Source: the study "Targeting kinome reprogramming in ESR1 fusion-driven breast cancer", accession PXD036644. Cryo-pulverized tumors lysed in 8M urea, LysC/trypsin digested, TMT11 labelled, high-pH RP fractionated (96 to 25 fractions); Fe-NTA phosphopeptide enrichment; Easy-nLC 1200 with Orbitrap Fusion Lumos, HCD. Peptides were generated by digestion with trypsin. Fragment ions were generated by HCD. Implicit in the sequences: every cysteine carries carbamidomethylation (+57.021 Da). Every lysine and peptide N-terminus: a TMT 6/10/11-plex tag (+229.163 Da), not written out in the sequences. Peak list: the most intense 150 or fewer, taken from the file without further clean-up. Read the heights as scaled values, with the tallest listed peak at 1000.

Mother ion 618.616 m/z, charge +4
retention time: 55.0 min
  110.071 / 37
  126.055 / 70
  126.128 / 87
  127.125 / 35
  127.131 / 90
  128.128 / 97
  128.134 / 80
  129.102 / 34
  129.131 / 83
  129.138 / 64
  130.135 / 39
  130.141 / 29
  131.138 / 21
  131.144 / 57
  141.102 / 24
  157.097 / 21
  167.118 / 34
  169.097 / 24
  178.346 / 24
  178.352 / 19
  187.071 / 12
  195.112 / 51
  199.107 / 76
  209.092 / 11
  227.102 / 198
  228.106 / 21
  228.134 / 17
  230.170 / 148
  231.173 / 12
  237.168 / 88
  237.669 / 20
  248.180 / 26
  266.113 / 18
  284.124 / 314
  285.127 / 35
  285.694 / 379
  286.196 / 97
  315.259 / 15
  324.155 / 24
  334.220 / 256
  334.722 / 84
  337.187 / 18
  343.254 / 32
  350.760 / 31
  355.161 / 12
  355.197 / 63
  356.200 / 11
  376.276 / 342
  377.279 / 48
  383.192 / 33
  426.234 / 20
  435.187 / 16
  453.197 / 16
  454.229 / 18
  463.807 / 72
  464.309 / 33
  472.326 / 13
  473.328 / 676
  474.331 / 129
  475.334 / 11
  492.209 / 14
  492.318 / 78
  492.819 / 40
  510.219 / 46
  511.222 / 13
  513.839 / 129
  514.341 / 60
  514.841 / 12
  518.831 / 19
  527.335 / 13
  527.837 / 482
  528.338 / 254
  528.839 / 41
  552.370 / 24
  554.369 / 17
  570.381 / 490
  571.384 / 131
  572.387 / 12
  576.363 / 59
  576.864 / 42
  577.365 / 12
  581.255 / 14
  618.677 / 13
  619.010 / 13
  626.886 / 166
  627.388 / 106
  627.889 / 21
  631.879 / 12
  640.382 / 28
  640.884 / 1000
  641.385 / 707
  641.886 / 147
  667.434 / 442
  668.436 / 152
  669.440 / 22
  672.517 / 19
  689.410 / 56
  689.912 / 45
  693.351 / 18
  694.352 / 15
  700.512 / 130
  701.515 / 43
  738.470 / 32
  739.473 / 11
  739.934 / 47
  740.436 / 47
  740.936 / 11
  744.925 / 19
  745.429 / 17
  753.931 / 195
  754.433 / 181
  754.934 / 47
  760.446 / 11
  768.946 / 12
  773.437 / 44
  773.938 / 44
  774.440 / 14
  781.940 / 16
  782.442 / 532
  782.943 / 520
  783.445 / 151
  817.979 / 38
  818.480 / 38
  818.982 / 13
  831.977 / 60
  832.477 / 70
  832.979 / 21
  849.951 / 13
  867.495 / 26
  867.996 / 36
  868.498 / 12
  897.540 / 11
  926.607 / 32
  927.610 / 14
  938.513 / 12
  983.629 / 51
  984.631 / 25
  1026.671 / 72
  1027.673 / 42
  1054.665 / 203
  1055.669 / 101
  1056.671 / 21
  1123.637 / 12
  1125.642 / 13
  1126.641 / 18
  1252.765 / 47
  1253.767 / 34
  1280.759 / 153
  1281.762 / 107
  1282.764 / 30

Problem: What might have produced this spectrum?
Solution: {"LKPEGAPEPEGVAAPPPK": "secure, 99%"}

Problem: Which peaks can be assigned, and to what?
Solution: 376.28 y1; 473.33 y2; 237.17 y2²⁺; 570.38 y3; 285.69 y3²⁺; 667.43 y4; 334.22 y4²⁺; 738.47 y5; 343.25 b1; 700.51 b2; 350.76 b2²⁺; 926.61 b4; 463.81 b4²⁺; 983.63 b5; 492.32 b5²⁺; 1054.67 b6; 527.84 b6²⁺; 576.36 b7²⁺; 1280.76 b8; 640.88 b8²⁺; 689.41 b9²⁺; 753.93 b10²⁺; 782.44 b11²⁺; 831.98 b12²⁺; 867.50 b13²⁺; 552.37 y3-H2O; 518.83 b6-H2O²⁺; 631.88 b8-H2O²⁺; 315.26 a1; 672.52 a2; 1026.67 a6; 1252.77 a8; 129.10 internal-GV-CO; 141.10 internal-AP-CO; 157.10 internal-GV; 167.12 internal-PP-CO; 169.10 internal-AP; 187.07 internal-EG; 195.11 internal-PP; 199.11 internal-PE-CO; 209.09 internal-PE-H2O; 227.10 internal-PE; 228.13 internal-GVA; 266.11 internal-PEG-H2O; 284.12 internal-PEG; 324.16 internal-PEP; 337.19 internal-AAPP; 355.16 internal-PEGA; 383.19 internal-PEGV; 453.20 internal-PEPE; 454.23 internal-PEGVA; 510.22 internal-PEPEG; 581.26 internal-PEGAPE; 641.39 internal-KPEG; 230.17 cleaved tag; 126.13 reporter; 127.13 reporter; 127.13 reporter; 128.13 reporter; 128.13 reporter; 129.13 reporter; 129.14 reporter; 130.14 reporter; 130.14 reporter; 131.14 reporter; 131.14 reporter; 228.11 internal-PE isotope; 231.17 cleaved tag isotope; 237.67 y2²⁺ isotope; 285.13 internal-PEG isotope; 286.20 y3²⁺ isotope; 334.72 y4²⁺ isotope; 377.28 y1 isotope; 464.31 b4²⁺ isotope; 474.33 y2 isotope; 475.33 y2 2nd isotope; 492.82 b5²⁺ isotope; 511.22 internal-PEPEG isotope; 528.34 b6²⁺ isotope; 528.84 b6²⁺ 2nd isotope; 571.38 y3 isotope; 572.39 y3 2nd isotope; 576.86 b7²⁺ isotope; 577.37 b7²⁺ 2nd isotope; 668.44 y4 isotope; 669.44 y4 2nd isotope; 689.91 b9²⁺ isotope; 701.52 b2 isotope; 739.47 y5 isotope; 754.43 b10²⁺ isotope; 754.93 b10²⁺ 2nd isotope; 782.94 b11²⁺ isotope; 783.45 b11²⁺ 2nd isotope; 832.48 b12²⁺ isotope; 832.98 b12²⁺ 2nd isotope; 868.00 b13²⁺ isotope; 868.50 b13²⁺ 2nd isotope; 927.61 b4 isotope; 984.63 b5 isotope; 1027.67 a6 isotope; 1055.67 b6 isotope; 1056.67 b6 2nd isotope; 1253.77 a8 isotope; 1281.76 b8 isotope; 1282.76 b8 2nd isotope

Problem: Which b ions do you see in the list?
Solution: b1, b2, b4, b5, b6, b7, b8, b9, b10, b11, b12 and b13.

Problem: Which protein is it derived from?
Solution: Phosphatidylinositol 3,4,5-trisphosphate 5-phosphatase 2 (INPPL1, O15357, Homo sapiens), residues 961 to 978.

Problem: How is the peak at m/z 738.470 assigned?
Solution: m/z 738.470 is due to y5, that is, the last 5 residues (APPPK), charge 1+.

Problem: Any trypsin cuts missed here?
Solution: No, none.